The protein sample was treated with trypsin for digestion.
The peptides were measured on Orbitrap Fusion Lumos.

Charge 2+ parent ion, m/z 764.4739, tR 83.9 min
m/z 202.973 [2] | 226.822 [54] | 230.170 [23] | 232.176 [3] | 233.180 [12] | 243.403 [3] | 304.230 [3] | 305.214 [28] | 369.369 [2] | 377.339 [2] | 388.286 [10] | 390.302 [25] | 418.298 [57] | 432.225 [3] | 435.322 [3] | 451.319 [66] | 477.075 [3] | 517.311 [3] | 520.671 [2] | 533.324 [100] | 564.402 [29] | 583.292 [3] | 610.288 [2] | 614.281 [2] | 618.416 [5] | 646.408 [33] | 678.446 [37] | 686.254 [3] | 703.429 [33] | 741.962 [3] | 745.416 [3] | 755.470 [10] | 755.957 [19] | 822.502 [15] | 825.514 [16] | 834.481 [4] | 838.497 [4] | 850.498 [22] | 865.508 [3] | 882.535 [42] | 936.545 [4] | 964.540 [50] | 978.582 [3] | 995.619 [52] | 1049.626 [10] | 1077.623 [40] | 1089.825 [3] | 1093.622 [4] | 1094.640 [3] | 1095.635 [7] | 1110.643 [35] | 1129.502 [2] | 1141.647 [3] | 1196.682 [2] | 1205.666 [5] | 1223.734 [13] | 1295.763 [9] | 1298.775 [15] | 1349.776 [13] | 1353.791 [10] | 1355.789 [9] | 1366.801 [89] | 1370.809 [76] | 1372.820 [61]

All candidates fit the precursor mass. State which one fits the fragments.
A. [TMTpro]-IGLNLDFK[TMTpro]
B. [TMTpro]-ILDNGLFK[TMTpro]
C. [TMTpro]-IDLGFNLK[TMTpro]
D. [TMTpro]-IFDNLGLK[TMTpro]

C fits best.

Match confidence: 99%
Annotation: 451.32 y1 +K[TMTpro], 564.40 y2 +L, 678.45 y3 +N, 825.51 y4 +F, 882.54 y5 +G, 995.62 y6 +L, 1110.64 y7 +D, 418.30 b1 +[TMTpro]-I, 533.32 b2 +D, 646.41 b3 +L, 703.43 b4 +G, 850.50 b5 +F, 964.54 b6 +N, 1077.62 b7 +L, 865.51 y5-NH3, 1093.62 y7-NH3, 390.30 a1, 618.42 a3, 822.50 a5, 936.55 a6, 1049.63 a7, 755.47 precursor-H2O++, 755.96 precursor-NH3++, 432.23 int LGFN, 305.21 tag ion